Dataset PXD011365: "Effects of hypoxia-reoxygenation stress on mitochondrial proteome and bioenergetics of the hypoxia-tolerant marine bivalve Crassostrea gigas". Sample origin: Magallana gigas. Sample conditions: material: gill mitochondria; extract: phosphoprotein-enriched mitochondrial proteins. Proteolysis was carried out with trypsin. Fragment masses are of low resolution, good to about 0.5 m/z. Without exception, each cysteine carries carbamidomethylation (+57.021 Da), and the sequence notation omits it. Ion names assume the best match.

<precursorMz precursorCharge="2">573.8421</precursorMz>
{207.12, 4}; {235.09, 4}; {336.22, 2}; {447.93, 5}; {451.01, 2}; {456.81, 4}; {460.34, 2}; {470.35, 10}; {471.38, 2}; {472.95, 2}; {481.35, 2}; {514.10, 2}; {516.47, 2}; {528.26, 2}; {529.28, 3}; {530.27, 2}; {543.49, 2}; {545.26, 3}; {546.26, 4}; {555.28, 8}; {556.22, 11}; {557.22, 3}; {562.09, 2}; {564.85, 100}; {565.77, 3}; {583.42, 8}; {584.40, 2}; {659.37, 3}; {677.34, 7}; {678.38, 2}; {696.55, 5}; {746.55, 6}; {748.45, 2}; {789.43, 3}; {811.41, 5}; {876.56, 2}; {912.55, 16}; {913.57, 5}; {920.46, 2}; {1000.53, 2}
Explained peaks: 470.35 is y4 | 583.42 is y5 +L | 696.55 is y6 +L | 811.41 is y7 +D | 912.55 is y8 +T | 456.81 is y8++ | 235.09 is b2 +YA | 336.22 is b3 +T | 677.34 is b6 +DLL | 1000.53 is b9 +PLL | 546.26 is b5-H2O | 659.37 is b6-H2O | 207.12 is a2 | 564.85 is precursor-H2O++ | 471.38 is y4 isotope | 584.40 is y5 isotope | 913.57 is y8 isotope
Peptide call: YATDLLPLLK (99%)
Formula: C55H91N11O15; Calculated mass: 1145.6696 Da; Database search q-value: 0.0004